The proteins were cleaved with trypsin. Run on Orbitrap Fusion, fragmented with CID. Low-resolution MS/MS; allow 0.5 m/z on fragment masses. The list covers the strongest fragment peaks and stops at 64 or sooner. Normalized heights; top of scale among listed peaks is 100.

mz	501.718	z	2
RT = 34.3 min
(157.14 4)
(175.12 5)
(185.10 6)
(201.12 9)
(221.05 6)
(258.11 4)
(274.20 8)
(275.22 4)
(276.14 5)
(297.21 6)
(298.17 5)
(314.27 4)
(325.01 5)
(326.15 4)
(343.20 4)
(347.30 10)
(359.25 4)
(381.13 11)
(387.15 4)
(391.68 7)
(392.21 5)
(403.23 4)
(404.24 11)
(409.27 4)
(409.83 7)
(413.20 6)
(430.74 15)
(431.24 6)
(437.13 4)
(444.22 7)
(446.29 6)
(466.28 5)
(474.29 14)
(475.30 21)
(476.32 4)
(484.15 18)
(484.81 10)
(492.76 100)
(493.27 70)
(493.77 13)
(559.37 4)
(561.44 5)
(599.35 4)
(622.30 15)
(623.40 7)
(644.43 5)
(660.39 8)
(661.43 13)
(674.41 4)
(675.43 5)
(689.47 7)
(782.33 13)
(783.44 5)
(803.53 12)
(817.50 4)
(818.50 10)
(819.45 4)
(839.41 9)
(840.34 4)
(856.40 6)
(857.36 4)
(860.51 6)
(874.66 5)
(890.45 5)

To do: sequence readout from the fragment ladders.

For precursor m/z 501.718 and charge 2+: neutral mass 1001.421 Da.

Beginning at water plus a proton (19.018), read the y ions from the C-terminus:
y2 276.14: +257.12 = a mass that would fit A + W, or C(+57.02) + P, or E + K/Q, or R + T
y3 347.30: +71.16 = A
y4 404.24: +56.94 = G
y5 475.30: +71.06 = A
y6 622.30: +147.00 = F
y7 782.33: +160.03 = C(+57.02)
y8 839.41: +57.08 = G
Whole peptide (MH+) minus the last y ion: 163.02 = Y

Series: b; read from: N-terminus; start: a proton (1.007):
b2 221.05: +220.04 = a mass that would fit G + Y
b3 381.13: +160.08 = C(+57.02)
b5 599.35: +218.22 = a mass that would fit A + F, or A + M(+15.99), or M + S
b? 856.40: +257.05 = a mass that would fit A + W, or C(+57.02) + P, or E + K/Q, or R + T
Going from the last b ion to the whole peptide (MH+ minus water): 128.02 = K/Q

Across the two ladders, b 856.40 to the complement of y 276.14: 129.10 = E

Peptide match YGC(cam)FAGAEK; calc. mass 1001.428 Da. Note that the steps do not separate K from Q.

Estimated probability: 99%
What each peak is:
492.76	p-H2O++
475.30	y5
622.30	y6
782.33	y7
404.24	y4
381.13	b3
347.30	y3
839.41	y8
623.40	y6 isotope
391.68	y7++
856.40	b8
221.05	b2
783.44	y7 isotope
276.14	y2
857.36	b8 isotope
476.32	y5 isotope
599.35	b5
840.34	y8 isotope